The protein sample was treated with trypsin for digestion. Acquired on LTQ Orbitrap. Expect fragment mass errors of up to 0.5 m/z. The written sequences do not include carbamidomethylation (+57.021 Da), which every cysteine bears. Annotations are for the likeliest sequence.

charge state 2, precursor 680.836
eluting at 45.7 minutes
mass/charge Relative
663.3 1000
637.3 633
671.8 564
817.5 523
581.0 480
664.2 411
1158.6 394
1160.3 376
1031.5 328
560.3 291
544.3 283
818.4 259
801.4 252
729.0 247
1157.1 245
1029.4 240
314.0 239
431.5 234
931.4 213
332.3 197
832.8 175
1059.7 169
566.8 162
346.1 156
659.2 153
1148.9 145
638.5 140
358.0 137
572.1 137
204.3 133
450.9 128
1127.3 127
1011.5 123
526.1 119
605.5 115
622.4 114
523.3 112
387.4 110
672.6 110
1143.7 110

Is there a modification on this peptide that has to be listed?
No, none to report.

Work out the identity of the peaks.
m/z 637.3: y11++
m/z 671.8: precursor-H2O++
m/z 817.5: y7+
m/z 581.0: y10++
m/z 1160.3: y10+
m/z 1031.5: y9+
m/z 560.3: y5+
m/z 544.3: b5+
m/z 818.4: y7+ iso1
m/z 801.4: b7+
m/z 1029.4: b9+
m/z 431.5: y4+
m/z 332.3: y3+
m/z 204.3: y2+
m/z 1011.5: b9-H2O+
m/z 526.1: b5-H2O+

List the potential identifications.
SIEDVQEEVQGK [99%]

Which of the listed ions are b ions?
b5, b7 and b9.

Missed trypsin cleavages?
Zero.